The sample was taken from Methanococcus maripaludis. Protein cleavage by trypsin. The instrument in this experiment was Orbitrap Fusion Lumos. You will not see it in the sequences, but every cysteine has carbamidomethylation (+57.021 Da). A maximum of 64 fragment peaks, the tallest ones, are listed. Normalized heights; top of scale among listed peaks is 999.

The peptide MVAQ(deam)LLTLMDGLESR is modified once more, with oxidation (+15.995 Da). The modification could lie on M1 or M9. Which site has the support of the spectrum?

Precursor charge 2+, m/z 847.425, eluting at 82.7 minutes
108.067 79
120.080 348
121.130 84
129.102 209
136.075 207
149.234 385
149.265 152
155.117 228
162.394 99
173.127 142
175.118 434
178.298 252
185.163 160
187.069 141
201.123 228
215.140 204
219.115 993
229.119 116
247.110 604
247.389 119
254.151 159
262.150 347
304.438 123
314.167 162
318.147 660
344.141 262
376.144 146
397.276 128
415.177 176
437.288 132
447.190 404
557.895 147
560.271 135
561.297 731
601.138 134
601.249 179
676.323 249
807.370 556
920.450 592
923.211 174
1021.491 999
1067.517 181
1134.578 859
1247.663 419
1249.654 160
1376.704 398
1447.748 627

M1 carries the modification: M(ox)VAQ(deam)LLTLMDGLESR. For b3 at 318.147, y9 at 1021.491 and y10 at 1134.578, M1 gives a match and placement on M9 gives none.

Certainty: confident, 99%
Matched peaks:
- y9, 1021.491
- a2, 219.115
- y10, 1134.578
- y5, 561.297
- b3, 318.147
- y13, 1447.748
- b2, 247.110
- y8, 920.450
- y7, 807.370
- y1, 175.118
- y11, 1247.663
- b4, 447.190
- y12, 1376.704
- y2, 262.150
- y6, 676.323
- int. LT, 215.140
- int. DGLE, 415.177
- int. AQ(deam)L, 314.167
- b3-CH4SO, 254.151
- b5, 560.271